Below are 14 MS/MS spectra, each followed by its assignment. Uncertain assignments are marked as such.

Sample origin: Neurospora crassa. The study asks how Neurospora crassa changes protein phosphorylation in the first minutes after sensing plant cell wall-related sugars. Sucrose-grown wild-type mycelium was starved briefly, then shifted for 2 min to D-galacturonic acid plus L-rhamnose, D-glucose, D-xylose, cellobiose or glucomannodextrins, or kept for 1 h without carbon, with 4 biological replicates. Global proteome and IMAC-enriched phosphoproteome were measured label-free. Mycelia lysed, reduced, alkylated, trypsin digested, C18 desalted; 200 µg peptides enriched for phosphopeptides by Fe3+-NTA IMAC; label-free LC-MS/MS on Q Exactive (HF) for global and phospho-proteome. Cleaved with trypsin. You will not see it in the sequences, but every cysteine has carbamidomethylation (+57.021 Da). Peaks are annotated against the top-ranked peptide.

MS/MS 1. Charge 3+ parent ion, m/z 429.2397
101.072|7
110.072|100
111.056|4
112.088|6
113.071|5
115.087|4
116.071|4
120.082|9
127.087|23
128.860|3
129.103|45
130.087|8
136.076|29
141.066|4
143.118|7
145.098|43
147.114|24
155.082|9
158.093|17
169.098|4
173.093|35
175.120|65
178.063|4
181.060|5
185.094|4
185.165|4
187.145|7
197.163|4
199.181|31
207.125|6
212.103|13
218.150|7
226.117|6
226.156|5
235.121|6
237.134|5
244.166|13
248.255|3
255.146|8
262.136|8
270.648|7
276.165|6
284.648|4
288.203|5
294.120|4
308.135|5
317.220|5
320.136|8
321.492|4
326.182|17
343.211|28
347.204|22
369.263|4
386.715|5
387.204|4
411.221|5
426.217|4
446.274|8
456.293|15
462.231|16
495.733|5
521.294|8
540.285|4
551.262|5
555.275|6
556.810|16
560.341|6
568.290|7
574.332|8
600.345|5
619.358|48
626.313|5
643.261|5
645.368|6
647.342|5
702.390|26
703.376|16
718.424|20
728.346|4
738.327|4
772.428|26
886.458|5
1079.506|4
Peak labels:
110.072	imm H
112.088	imm R-NH3
113.071	b2-H2O(2+)
136.076	imm Y
158.093	y1-NH3
175.120	y1
226.117	b2-NH3
284.648	b5(2+)
326.182	y3-NH3
343.211	y3
456.293	y4
551.262	b5-NH3
568.290	b5
619.358	y5
718.424	y6
Best candidate: KNSTHVYIPAR (prob. 0.99)
Error: +2.6 ppm

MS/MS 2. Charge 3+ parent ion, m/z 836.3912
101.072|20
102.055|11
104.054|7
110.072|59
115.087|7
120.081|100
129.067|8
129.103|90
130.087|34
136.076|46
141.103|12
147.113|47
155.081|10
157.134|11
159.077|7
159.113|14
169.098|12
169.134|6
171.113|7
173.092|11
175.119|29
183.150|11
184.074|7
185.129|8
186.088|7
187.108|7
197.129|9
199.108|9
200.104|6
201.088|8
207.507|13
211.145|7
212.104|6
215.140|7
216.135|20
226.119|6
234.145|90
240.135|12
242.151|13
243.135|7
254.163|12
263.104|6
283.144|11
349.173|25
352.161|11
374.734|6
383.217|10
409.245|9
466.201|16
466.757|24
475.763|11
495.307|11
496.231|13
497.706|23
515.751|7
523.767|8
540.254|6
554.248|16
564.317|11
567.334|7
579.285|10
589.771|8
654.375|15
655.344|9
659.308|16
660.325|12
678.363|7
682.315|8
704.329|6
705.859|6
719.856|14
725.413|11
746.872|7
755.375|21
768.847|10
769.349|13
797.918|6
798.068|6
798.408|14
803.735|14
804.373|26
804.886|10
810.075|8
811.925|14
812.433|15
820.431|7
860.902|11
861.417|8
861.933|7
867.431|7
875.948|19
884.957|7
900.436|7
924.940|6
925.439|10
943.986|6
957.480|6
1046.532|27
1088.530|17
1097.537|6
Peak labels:
101.072	a2
102.055	imm E
120.081	imm F
129.067	b2
129.103	y1-H2O
130.087	y1-NH3
136.076	imm Y
147.113	y1
157.134	internal AI-CO
173.092	internal EA-CO
183.150	internal IP-CO
185.129	internal AI
201.088	internal EA
211.145	internal IP
216.135	y2-H2O
234.145	y2
242.151	b3
254.163	internal PR
263.104	internal FD
349.173	y3
374.734	b7(2+)
409.245	b8-H3PO4(2+)
466.757	b9-H3PO4(2+)
495.307	b5
515.751	b9(2+)
655.344	b12-H3PO4(2+)
659.308	y5
704.329	b12(2+)
719.856	b13-H3PO4(2+)
755.375	b14-H3PO4(2+)
768.847	b13(2+)
769.349	y6-H2O
803.735	prec-H3PO4(3+)
804.373	b14(2+)
811.925	b15-H3PO4(2+)
812.433	b15-H3PO4(2+) M+1
860.902	b15(2+)
875.948	b16-H3PO4(2+)
900.436	y7
924.940	b16(2+)
925.439	b16(2+) M+1
957.480	b17-H3PO4(2+)
1088.530	b19-H3PO4(2+)
Best candidate: GAIPRPRS(ph)DTFEEALQYFDSK (prob. 0.95)
Error: -0.5 ppm

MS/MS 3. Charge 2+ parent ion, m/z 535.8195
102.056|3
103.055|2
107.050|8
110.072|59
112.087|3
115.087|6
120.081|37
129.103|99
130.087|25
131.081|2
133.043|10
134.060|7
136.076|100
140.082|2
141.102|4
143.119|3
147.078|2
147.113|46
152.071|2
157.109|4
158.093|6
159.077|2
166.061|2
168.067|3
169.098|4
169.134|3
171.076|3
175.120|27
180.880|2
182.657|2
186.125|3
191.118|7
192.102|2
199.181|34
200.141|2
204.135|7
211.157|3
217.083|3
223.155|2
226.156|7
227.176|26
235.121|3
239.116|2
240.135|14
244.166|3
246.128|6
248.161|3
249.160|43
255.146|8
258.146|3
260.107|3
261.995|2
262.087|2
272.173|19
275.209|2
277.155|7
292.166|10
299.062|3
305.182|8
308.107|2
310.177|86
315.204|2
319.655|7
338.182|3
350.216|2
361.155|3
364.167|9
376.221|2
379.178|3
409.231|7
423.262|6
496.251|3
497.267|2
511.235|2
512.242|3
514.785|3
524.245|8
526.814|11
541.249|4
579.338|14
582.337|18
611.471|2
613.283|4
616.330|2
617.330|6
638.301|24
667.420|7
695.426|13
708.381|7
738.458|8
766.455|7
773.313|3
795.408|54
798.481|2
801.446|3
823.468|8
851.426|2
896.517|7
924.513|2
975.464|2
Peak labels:
112.087	imm R-NH3
129.103	y1-H2O
130.087	y1-NH3
147.113	y1
248.161	y2
305.182	y3
350.216	b3-NH3
376.221	y4
526.814	prec-H2O(2+)
582.337	b5
695.426	b6
738.458	a7
766.455	b7
801.446	y8
823.468	b8
896.517	y9-H2O
924.513	b9
Best candidate: RLPSQLAGTK (prob. 0.90)
Error: +0.1 ppm

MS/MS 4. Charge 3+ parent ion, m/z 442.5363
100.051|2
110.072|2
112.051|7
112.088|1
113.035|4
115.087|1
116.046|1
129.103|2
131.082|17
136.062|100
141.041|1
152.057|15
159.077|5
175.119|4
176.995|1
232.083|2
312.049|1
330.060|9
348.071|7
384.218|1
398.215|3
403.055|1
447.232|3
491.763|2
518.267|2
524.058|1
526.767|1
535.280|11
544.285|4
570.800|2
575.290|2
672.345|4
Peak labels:
112.088	imm R-NH3
131.082	a2
159.077	b2
175.119	y1
447.232	y4
491.763	y10-H3PO4(2+)
518.267	y5
535.280	y11-H3PO4(2+)
570.800	y12-H3PO4(2+)
575.290	y6
672.345	y7
Best candidate: SASART(ph)PGAGSQR (prob. 0.95) / SAS(ph)ARTPGAGSQR (prob. 0.05)
Localization is not certain.
Error: -1.1 ppm

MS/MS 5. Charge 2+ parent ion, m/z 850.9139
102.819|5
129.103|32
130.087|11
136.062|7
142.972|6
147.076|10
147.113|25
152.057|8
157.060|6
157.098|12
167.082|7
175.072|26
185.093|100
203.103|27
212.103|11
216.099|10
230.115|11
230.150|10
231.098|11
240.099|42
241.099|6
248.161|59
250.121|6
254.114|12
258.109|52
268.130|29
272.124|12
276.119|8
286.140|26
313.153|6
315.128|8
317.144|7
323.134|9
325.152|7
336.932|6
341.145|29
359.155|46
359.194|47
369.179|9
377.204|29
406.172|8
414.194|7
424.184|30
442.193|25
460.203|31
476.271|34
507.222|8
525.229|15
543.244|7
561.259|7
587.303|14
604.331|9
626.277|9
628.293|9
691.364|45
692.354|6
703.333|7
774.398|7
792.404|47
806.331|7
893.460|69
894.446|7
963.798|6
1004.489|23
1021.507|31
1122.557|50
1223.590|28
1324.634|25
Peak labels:
129.103	y1-H2O
130.087	y1-NH3
147.076	a2
147.113	y1
157.060	b2-H2O
175.072	b2
185.093	internal TT-H2O
203.103	internal TT
212.103	internal TQ-H2O
216.099	internal SQ
230.115	internal TQ
230.150	y2-H2O
231.098	internal ET
248.161	y2
258.109	b3-H2O
276.119	b3
317.144	internal TSQ
359.155	b4-H2O
359.194	y3-H2O
377.204	y3
460.203	b5-H2O
476.271	y4
561.259	b6-H2O
587.303	y5-NH3
604.331	y5
691.364	y6
774.398	y7-H2O
792.404	y7
893.460	y8
1004.489	y9-NH3
1021.507	y9
1122.557	y10
1324.634	b13
Best candidate: SSTTTTTQTTSQVETK (prob. 0.99)
Error: +1.2 ppm

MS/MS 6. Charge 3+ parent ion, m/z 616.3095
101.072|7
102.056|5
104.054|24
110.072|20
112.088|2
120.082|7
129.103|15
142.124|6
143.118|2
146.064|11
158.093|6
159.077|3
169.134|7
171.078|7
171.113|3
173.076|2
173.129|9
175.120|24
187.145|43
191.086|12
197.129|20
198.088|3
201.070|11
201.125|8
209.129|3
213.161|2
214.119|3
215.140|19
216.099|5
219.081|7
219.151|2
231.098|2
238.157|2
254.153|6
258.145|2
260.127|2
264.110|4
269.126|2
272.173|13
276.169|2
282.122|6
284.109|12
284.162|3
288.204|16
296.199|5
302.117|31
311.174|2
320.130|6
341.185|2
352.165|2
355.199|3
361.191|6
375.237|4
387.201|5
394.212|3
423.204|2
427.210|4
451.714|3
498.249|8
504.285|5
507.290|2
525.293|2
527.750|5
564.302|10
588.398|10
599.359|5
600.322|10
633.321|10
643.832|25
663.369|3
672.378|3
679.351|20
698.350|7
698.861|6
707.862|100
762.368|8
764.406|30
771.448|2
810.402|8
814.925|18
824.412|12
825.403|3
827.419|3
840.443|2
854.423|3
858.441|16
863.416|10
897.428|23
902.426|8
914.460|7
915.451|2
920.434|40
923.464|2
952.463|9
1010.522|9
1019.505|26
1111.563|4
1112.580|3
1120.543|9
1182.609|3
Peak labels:
104.054	imm M
112.088	imm R-NH3
143.118	internal LG-CO
158.093	y1-NH3
159.077	internal AS
171.113	internal LG
173.129	internal IS-CO
175.120	y1
187.145	internal TL-CO
191.086	a2
197.129	internal TL-H2O
198.088	internal GAS-H2O
201.070	b2-H2O
201.125	internal IS
215.140	internal TL
216.099	internal GAS
219.081	b2
258.145	internal ISG
260.127	internal SAT
272.173	y2
302.117	b3-H2O
320.130	b3
525.293	y4-NH3
600.322	y11(2+)
643.832	y12(2+)
679.351	y13(2+)
698.861	y14-H2O(2+)
707.862	y14(2+)
764.406	y15(2+)
810.402	y7-NH3
814.925	y16(2+)
827.419	y7
858.441	y17(2+)
897.428	y8-NH3
914.460	y8
915.451	b10-H2O
1010.522	y9-NH3
1111.563	y10-NH3
1182.609	y11-NH3
Best candidate: MSTLGASATISGNNNRPR (prob. 0.99)
Error: -2.6 ppm

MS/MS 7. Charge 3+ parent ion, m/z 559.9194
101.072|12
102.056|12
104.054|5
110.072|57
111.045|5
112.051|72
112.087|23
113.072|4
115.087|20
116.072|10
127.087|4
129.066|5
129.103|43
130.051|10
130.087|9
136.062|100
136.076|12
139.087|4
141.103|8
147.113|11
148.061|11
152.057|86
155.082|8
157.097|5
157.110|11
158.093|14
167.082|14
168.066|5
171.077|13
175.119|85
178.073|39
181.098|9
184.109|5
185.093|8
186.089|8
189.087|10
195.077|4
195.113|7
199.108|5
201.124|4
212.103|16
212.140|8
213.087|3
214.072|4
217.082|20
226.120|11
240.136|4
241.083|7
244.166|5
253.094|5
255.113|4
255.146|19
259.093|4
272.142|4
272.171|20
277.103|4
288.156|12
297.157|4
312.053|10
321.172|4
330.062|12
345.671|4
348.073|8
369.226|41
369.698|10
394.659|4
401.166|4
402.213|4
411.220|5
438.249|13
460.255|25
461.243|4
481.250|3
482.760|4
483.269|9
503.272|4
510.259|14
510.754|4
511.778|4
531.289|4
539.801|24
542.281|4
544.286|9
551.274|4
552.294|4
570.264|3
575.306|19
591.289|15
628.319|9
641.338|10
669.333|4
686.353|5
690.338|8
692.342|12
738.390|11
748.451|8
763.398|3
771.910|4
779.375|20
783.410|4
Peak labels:
104.054	imm M
112.087	imm R-NH3
157.110	y1-H2O
158.093	y1-NH3
175.119	y1
255.146	y2-NH3
272.171	y2
460.255	y4
503.272	b4
591.289	y5
692.342	y6
779.375	y7
Best candidate: RKSMNT(ph)TSTMTSPR (prob. 0.45) / RKSMNTT(ph)STMTSPR (prob. 0.35) / RKS(ph)MNTTSTMTSPR (prob. 0.15)
Localization is not certain.

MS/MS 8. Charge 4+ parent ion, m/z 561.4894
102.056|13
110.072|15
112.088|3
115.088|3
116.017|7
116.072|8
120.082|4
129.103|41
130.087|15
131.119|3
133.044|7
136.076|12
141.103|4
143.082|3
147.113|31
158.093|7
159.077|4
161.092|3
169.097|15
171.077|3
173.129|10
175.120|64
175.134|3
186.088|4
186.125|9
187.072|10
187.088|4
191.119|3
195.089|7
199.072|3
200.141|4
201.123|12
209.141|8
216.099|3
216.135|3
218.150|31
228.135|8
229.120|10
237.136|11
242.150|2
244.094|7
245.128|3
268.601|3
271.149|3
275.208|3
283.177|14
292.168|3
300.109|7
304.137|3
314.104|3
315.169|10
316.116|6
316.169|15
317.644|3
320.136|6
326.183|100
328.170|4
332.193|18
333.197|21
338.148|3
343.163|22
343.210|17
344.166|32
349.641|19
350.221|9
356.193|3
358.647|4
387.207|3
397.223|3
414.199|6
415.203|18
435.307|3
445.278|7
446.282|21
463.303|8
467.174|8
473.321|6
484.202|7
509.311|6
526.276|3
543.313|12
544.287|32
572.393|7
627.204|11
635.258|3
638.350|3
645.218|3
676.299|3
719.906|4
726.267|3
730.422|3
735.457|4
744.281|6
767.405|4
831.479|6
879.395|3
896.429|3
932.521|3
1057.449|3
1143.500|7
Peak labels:
102.056	a1
110.072	imm H
129.103	y1-H2O
130.087	y1-NH3
133.044	imm C(cam)
136.076	imm Y
147.113	y1
275.208	y2
314.104	b5-H2O(2+)
320.136	b3-H2O
338.148	b3
467.174	b4-H2O
509.311	y4
627.204	b5-H2O
638.350	y5
645.218	b5
726.267	b6-H2O
744.281	b6
767.405	y6
879.395	y7-NH3
896.429	y7
1057.449	y17(2+)
1143.500	y9
Best candidate: EAHM(ox)CVLNESCEEEAYKK (prob. 0.99)
Error: -2.5 ppm

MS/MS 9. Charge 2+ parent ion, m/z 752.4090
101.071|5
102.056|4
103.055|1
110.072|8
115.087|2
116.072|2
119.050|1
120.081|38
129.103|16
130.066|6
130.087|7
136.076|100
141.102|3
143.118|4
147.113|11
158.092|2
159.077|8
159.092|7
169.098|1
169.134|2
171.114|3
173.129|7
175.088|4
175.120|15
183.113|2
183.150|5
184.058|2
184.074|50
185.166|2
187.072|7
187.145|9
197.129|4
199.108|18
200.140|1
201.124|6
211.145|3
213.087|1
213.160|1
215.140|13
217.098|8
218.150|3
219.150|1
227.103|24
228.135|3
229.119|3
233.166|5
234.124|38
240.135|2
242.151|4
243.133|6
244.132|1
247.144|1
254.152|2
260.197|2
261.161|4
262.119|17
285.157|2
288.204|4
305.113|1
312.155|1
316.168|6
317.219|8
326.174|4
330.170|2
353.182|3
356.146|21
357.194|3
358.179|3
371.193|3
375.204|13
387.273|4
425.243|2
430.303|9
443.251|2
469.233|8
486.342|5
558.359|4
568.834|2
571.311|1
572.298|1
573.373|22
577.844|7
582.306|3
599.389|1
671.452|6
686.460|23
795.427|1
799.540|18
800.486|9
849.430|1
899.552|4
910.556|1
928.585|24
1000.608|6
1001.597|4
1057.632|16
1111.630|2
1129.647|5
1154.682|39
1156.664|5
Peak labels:
102.056	imm E
136.076	imm Y
158.092	y1-NH3
159.077	a2
175.120	y1
187.072	b2
288.204	y2
356.146	internal PEE
387.273	y3
443.251	internal ELLS
469.233	internal PEEL
486.342	y4
568.834	y10-H2O(2+)
573.373	y5
577.844	y10(2+)
686.460	y6
799.540	y7
928.585	y8
1057.632	y9
1154.682	y10
Best candidate: DAYPEELLSVVLR (prob. 0.99)
Error: +3.6 ppm

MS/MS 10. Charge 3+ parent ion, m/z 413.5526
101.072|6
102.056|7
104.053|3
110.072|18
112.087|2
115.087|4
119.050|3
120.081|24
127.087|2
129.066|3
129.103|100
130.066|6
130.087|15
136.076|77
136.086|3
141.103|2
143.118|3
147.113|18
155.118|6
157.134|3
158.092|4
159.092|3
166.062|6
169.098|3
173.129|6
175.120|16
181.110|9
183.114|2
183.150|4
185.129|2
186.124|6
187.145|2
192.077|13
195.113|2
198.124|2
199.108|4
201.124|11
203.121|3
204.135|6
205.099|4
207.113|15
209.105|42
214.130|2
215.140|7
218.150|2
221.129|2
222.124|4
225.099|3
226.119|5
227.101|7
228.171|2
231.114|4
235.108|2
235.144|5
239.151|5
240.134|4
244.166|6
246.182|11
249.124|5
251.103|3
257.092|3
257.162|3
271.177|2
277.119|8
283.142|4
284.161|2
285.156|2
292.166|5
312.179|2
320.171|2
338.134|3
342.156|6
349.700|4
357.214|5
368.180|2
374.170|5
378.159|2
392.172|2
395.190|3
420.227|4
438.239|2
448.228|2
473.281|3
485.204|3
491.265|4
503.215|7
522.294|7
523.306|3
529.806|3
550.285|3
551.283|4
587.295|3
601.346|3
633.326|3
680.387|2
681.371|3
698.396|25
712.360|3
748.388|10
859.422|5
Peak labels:
101.072	imm Q
102.056	imm E
120.081	imm F
129.103	y1-H2O
130.087	y1-NH3
136.076	imm Y
147.113	y1
207.113	a2
228.171	y2-H2O
235.108	b2
246.182	y2
357.214	y3-H2O
374.170	internal PEF
420.227	internal YKQ
491.265	b4
503.215	internal PEFE
522.294	y4
633.326	y5-H2O
748.388	y6
859.422	y7-NH3
Best candidate: AYKQPEFEVK (prob. 0.99)
Error: +1.4 ppm

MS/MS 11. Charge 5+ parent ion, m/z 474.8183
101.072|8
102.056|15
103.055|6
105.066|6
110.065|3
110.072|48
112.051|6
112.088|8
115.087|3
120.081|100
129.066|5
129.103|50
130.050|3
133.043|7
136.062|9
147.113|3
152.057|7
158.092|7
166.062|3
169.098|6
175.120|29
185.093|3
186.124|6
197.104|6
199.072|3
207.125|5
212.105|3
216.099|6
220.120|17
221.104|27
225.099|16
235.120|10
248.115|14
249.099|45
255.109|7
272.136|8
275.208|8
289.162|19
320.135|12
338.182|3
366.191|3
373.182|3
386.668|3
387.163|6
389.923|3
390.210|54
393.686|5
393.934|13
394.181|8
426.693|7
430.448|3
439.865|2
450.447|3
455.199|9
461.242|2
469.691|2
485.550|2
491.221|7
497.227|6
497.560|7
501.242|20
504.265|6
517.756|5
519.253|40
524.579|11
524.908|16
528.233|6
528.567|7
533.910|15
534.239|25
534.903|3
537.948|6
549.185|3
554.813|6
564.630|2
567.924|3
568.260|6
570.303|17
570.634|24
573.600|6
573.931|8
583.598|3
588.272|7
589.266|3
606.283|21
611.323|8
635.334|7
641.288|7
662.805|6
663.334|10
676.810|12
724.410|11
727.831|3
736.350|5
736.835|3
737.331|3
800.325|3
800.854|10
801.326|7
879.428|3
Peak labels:
101.072	a1
102.056	imm E
110.072	imm H
112.088	imm R-NH3
120.081	imm F
133.043	imm C(cam)
158.092	y1-NH3
175.120	y1
197.104	internal HS-CO
207.125	internal PH-CO
216.099	internal TN
225.099	internal HS
235.120	internal PH
248.115	b2-H2O
249.099	b2-NH3
272.136	y2-NH3
289.162	y2
320.135	b3-NH3
373.182	y3-NH3
390.210	y3
469.691	b8-NH3(2+)
497.227	b13(3+)
497.560	b13(3+) M+1
501.242	y4-H2O
519.253	y4
588.272	y5-H2O
606.283	y5
800.325	b7-H2O
800.854	b14-NH3(2+)
Best candidate: QHASCPHHSHRPGQFSETNR (prob. 0.90)
Error: -1.2 ppm

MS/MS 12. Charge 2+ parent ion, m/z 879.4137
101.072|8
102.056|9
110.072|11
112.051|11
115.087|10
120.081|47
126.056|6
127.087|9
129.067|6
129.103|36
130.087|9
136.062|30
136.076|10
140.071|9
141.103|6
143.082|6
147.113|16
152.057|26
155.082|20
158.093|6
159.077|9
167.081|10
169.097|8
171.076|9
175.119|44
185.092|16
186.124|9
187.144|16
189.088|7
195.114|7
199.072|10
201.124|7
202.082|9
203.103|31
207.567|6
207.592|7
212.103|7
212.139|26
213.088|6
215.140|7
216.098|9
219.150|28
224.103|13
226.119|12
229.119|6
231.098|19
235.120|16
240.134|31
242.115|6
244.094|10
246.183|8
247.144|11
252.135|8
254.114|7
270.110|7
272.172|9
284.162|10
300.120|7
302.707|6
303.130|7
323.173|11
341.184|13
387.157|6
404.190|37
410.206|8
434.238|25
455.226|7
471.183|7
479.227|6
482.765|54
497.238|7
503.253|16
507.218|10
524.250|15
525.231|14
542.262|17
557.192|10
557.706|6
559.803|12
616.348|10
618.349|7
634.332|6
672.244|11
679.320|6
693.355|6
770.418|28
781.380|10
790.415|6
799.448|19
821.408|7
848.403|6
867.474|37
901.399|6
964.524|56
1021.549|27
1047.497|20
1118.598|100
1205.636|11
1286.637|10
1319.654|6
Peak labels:
158.093	y1-NH3
175.119	y1
224.103	internal SPG-H2O
240.134	b3-H2O
242.115	internal SPG
252.135	internal PGP
341.184	b4-H3PO4
387.157	y4-NH3
404.190	y4
434.238	y9(2+)
455.226	b5-H3PO4
482.765	y10(2+)
503.253	y5
542.262	b6-H3PO4
559.803	y12(2+)
616.348	y6
770.418	y8
867.474	y9
964.524	y10
1021.549	y11
1118.598	y12
1205.636	y13
1319.654	y14
Best candidate: GSLT(ph)NSPGPPPGLVGGDR (prob. 0.65) / GSLTNS(ph)PGPPPGLVGGDR (prob. 0.15) / GS(ph)LTNSPGPPPGLVGGDR (prob. 0.15)
Localization is not certain.

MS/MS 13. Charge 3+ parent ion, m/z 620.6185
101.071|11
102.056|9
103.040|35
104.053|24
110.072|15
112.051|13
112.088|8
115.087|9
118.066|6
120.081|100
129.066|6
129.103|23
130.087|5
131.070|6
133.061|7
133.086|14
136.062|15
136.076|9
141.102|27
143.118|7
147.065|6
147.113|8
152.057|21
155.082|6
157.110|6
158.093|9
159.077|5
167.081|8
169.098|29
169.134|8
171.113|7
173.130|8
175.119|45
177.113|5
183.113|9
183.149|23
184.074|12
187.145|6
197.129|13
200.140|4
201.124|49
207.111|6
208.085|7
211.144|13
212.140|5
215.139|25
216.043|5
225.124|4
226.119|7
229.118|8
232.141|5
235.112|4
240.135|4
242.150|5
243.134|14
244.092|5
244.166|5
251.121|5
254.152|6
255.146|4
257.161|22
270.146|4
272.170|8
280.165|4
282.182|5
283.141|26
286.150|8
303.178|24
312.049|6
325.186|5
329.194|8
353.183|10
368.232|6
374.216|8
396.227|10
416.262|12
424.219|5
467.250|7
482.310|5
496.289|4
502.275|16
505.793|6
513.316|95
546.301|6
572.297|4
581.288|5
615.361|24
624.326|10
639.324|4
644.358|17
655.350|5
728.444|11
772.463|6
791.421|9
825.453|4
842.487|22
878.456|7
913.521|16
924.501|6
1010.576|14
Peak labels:
102.056	imm E
104.053	imm M
112.088	imm R-NH3
120.081	imm F
157.110	y1-H2O
158.093	y1-NH3
175.119	y1
215.139	a2
225.124	b2-H2O
232.141	y2
242.150	internal IAG
243.134	b2
257.161	y5(2+)
282.182	internal PIA
286.150	y3-NH3
303.178	y3
416.262	y4
496.289	y5-NH3
513.316	y5
644.358	y6
791.421	y7
878.456	y8
Best candidate: LESNGGSGS(ph)LSFMPIAGR (prob. 0.50) / LESNGGS(ph)GSLSFMPIAGR (prob. 0.25) / LES(ph)NGGSGSLSFMPIAGR (prob. 0.20)
Localization is not certain.

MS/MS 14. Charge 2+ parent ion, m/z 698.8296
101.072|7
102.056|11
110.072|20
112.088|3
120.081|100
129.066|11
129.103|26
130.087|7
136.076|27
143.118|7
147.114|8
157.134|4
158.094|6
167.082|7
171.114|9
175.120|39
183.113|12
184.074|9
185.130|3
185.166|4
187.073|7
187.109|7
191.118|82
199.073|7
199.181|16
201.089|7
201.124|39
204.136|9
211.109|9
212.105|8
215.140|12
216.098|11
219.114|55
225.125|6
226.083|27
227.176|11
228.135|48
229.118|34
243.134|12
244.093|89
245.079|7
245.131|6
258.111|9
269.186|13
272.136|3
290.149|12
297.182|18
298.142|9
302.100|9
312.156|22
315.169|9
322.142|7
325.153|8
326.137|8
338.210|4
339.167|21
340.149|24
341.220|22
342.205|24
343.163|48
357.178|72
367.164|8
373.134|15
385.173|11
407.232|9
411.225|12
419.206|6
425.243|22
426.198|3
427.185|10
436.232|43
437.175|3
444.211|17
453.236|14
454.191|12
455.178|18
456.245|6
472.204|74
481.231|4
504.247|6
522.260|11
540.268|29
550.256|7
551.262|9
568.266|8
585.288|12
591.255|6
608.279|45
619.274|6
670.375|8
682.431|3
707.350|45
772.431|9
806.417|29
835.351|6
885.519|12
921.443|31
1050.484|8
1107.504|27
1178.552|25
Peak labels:
102.056	imm E
112.088	imm R-NH3
120.081	imm F
158.094	y1-NH3
175.120	y1
191.118	a2
219.114	b2
258.111	internal AGE
272.136	b3-H2O
290.149	b3
302.100	internal GED
373.134	internal AGED
419.206	y3-NH3
436.232	y3
551.262	y4
591.255	y5-NH3
608.279	y5
707.350	y6
806.417	y7
921.443	y8
1050.484	y9
1107.504	y10
1178.552	y11
Best candidate: AFAGEDVVGDFNR (prob. 0.99)
Error: +2.0 ppm